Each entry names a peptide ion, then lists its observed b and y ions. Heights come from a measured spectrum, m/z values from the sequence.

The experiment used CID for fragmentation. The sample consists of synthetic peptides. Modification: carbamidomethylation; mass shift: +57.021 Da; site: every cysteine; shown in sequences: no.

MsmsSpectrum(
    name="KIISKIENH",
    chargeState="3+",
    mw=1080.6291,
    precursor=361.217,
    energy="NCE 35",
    x=[156.077,200.085,242.186,256.627,270.120,285.702,320.674,342.244,355.270,364.190,399.162,406.766,420.732,442.302,463.787,477.274,512.246,570.397,727.373],
    abundance=[7,3,1,20,6,1,4,10,4,3,12,4,77,6,13,100,12,6,7],
    ann=["y1+","y3++","b2+","y4++","y2+","b5++","y5++","b6++","b3+","y6++","y3+","b7++","y7++","b4+","b8++","y8++","y4+","b5+","y6+"]
)

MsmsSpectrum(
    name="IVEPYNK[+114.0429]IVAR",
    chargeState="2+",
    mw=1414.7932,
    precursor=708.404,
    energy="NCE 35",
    x=[213.160,246.156,342.202,345.224,458.309,489.280,536.295,537.806,602.318,651.862,700.446,814.489,958.499,977.553,1071.583,1074.605,1170.652,1203.648,1241.689],
    abundance=[2,4,3,5,5,2,2,100,15,6,6,4,2,2,2,30,2,7,2],
    ann=["b2+","y2+","b3+","y3+","y4+","y7++","b8++","y8++","b5+","y10++","y5+","y6+","b7+","y7+","b8+","y8+","b9+","y9+","b10+"]
)

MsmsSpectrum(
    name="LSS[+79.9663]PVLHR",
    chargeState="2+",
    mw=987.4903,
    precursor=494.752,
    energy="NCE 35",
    x=[175.119,201.123,311.195,312.178,368.122,394.694,407.697,425.262,438.210,524.330,564.243,621.383,677.327,788.381,814.386,875.414],
    abundance=[6,6,55,20,20,37,1,33,11,7,4,100,1,6,6,2],
    ann=["y1+","b2+","y5++","y2+","b3+","y6++","b7++","y3+","y7++","y4+","b5+","y5+","b6+","y6+","b7+","y7+"]
)

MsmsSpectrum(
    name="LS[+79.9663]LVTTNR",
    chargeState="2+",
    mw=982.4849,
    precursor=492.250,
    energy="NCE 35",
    x=[175.119,246.132,281.090,289.162,295.666,352.208,390.210,394.174,435.708,590.326,594.290,695.338,703.410,809.380,870.408],
    abundance=[26,4,31,29,7,12,76,26,29,100,11,9,53,8,11],
    ann=["y1+","y4++","b2+","y2+","y5++","y6++","y3+","b3+","y7++","y5+","b5+","b6+","y6+","b7+","y7+"]
)

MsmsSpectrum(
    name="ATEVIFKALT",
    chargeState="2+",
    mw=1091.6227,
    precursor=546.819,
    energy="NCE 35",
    x=[173.092,233.150,290.179,302.135,304.187,346.721,395.229,401.203,430.747,432.282,460.776,487.289,511.300,514.287,579.350,661.356,692.434,789.451,791.503,860.488,920.545,973.572],
    abundance=[6,7,3,6,6,1,10,31,15,19,18,65,78,76,50,35,35,15,19,44,12,100],
    ann=["b2+","y2+","y5++","b3+","y3+","y6++","b7++","b4+","b8++","y4+","y8++","b9++","y9++","b5+","y5+","b6+","y6+","b7+","y7+","b8+","y8+","b9+"]
)

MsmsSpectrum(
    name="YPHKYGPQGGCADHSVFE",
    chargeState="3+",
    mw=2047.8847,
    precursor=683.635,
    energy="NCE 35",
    x=[261.123,295.129,543.262,618.288,623.277,652.272,716.309,762.315,784.839,804.352,826.362,828.355,877.889,894.892,943.418,951.423,1078.426],
    abundance=[3,29,6,6,9,6,3,6,12,6,12,12,100,50,6,41,6],
    ann=["b2+","y2+","b10++","y5+","b11++","y12++","b13++","y14++","b14++","y7+","y15++","b15++","b16++","y16++","y17++","b17++","y10+"]
)

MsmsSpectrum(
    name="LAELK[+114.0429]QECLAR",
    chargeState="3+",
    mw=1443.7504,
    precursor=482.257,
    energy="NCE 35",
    x=[175.119,185.128,246.156,260.139,314.171,324.660,335.200,359.240,388.690,399.229,427.255,463.751,509.759,519.271,543.766,566.301,600.308,630.822,635.827,648.313,666.340,669.393,776.372,797.452],
    abundance=[7,30,9,5,16,2,4,15,14,7,12,36,41,23,8,35,6,100,3,16,91,13,7,4],
    ann=["y1+","b2+","y2+","y4++","b3+","y5++","b5++","y3+","y6++","b6++","b4+","b7++","y7++","y4+","b8++","y8++","b9++","y9++","b10++","y5+","y10++","b5+","y6+","b6+"]
)

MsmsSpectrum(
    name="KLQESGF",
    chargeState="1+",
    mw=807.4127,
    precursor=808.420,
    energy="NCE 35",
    x=[242.186,310.140,370.245,439.182,499.287,567.241,586.320,643.341,680.325],
    abundance=[25,46,51,41,76,69,99,100,66],
    ann=["b2+","y3+","b3+","y4+","b4+","y5+","b5+","b6+","y6+"]
)

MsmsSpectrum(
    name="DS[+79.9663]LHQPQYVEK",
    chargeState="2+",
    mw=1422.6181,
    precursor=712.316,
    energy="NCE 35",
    x=[276.155,331.121,375.224,379.647,396.117,514.762,533.176,538.287,571.304,639.264,654.803,661.234,666.346,763.398,886.345,891.457,1028.516,1049.409,1148.477,1277.520],
    abundance=[5,3,7,2,3,34,9,10,26,1,89,31,6,100,3,32,7,4,6,5],
    ann=["y2+","b5++","y3+","b6++","b3+","y8++","b4+","y4+","y9++","b10++","y10++","b5+","y5+","y6+","b7+","y7+","y8+","b8+","b9+","b10+"]
)

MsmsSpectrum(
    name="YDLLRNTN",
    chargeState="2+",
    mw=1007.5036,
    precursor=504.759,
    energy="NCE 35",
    x=[234.108,252.630,279.098,331.187,348.151,365.714,388.208,392.182,423.227,438.732,617.337,661.367,730.421,775.410,845.448,876.457],
    abundance=[12,47,69,4,8,31,4,69,8,31,86,20,100,14,14,53],
    ann=["y2+","y4++","b2+","b5++","y3+","y6++","b6++","b3+","y7++","b7++","y5+","b5+","y6+","b6+","y7+","b7+"]
)

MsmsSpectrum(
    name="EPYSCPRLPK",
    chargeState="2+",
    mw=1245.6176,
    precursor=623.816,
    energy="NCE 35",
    x=[227.103,244.166,357.250,385.721,390.166,429.237,445.695,477.198,502.237,510.768,513.351,550.763,559.295,610.404,637.229,770.434,857.466,890.383,1003.467,1020.530,1100.519,1117.582],
    abundance=[3,24,12,4,2,12,2,10,4,47,5,13,100,49,2,21,22,4,11,11,15,3],
    ann=["b2+","y2+","y3+","y6++","b3+","y7++","b7++","b4+","b8++","y8++","y4+","b9++","y9++","y5+","b5+","y6+","y7+","b7+","b8+","y8+","b9+","y9+"]
)

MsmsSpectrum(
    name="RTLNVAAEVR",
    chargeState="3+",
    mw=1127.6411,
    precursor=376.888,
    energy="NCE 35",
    x=[175.119,237.637,243.145,273.156,274.187,292.679,322.690,328.198,363.716,371.240,403.230,428.238,474.267,477.772,485.283,545.304,584.352,644.373,655.389],
    abundance=[2,8,2,27,7,27,4,100,14,4,18,5,91,2,24,25,45,1,6],
    ann=["y1+","y4++","b4++","y5++","y2+","b5++","y6++","b6++","b7++","b3+","y3+","b8++","y4+","b9++","b4+","y5+","b5+","y6+","b6+"]
)

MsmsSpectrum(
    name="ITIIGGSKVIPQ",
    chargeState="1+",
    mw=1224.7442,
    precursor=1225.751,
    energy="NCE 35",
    x=[642.382,770.477,785.452,869.545,982.630,1079.682],
    abundance=[2,6,1,28,100,3],
    ann=["b7+","b8+","y8+","b9+","b10+","b11+"]
)

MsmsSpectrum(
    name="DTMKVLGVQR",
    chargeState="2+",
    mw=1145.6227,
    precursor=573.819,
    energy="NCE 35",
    x=[175.119,217.082,286.679,288.147,303.178,348.122,400.261,402.246,459.267,465.781,476.217,486.763,516.305,671.420,688.370,745.391,799.515,844.460,930.555,972.518],
    abundance=[8,4,2,2,8,4,27,8,69,27,11,4,51,100,20,4,27,4,5,3],
    ann=["y1+","b2+","y5++","b5++","y2+","b3+","y7++","y3+","y4+","y8++","b4+","b9++","y9++","y6+","b6+","b7+","y7+","b8+","y8+","b9+"]
)